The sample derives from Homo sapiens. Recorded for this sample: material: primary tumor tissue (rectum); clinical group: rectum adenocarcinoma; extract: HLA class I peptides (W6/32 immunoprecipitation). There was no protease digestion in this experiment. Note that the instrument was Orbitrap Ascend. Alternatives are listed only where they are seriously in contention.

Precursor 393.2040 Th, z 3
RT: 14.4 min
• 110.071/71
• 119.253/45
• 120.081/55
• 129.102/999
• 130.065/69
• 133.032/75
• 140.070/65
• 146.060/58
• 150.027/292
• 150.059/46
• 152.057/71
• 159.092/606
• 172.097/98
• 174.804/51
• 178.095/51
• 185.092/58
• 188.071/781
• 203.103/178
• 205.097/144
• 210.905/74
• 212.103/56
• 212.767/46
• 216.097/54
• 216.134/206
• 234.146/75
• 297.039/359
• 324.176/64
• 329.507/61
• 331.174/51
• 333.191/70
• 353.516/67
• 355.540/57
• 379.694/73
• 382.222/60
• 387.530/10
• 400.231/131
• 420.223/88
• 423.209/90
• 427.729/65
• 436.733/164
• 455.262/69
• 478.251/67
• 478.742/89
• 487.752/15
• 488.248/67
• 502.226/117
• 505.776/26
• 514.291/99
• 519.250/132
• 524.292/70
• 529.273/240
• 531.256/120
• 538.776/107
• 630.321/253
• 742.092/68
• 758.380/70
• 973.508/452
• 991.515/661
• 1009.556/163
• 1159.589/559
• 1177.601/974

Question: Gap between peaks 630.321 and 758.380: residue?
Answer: The residue mass of glutamine (Q) is 128.059, which matches the gap of 128.059.

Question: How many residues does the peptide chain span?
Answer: 9 residues in total.

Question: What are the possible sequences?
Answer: TERDKQSKW [99%]

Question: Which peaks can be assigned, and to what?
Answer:
- 205.097: y1
- 333.191: y2
- 420.223: y3
- 538.776: y8(2+)
- 502.226: b4
- 630.321: b5
- 758.380: b6
- 379.694: b6(2+)
- 423.209: b7(2+)
- 973.508: b8
- 531.256: y4-17
- 478.251: b8-18(2+)
- 478.742: b8-17(2+)
- 203.103: a2
- 387.530: precursor-17(3+)
- 1177.601: precursor
- 400.231: int(RDK)
- 529.273: int(ERDK)
- 159.092: immonium W

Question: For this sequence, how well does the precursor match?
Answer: We calculate m/z 393.2035, so the error is +1.2 ppm.

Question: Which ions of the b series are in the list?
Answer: b4, b5, b6, b7 and b8.

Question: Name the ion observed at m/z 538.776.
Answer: The identity of the m/z 538.776 peak is y8(2+): the last 8 residues (ERDKQSKW), charge 2+.